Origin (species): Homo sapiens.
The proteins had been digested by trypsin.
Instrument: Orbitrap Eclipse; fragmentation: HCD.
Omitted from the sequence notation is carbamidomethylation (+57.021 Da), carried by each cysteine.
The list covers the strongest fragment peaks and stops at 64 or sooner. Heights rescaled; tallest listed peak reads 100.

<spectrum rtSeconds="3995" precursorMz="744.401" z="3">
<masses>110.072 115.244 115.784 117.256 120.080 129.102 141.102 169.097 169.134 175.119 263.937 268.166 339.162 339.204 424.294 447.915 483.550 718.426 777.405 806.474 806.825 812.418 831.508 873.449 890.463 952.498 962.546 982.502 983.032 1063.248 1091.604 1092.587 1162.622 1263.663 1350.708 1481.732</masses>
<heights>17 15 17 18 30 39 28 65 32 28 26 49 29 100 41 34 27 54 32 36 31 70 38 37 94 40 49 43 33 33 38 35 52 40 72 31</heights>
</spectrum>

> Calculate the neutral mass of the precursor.
Computed: 2230.181 Da. Method: (m/z − 1.00728) × 3.

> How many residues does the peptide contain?
23 residues in total.

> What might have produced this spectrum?
APVAIGVAAMSTAEMLTSGLKGR
Reliability: almost certain, 99%

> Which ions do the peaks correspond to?
m/z 339.204: b4
m/z 890.463: y18 2+
m/z 1350.708: y13
m/z 812.418: y16 2+
m/z 169.097: b2
m/z 718.426: y7
m/z 1162.622: y11
m/z 268.166: b3
m/z 962.546: y9
m/z 1263.663: y12
m/z 1091.604: y10
m/z 831.508: y8
m/z 1481.732: y14
m/z 175.119: y1
m/z 141.102: a2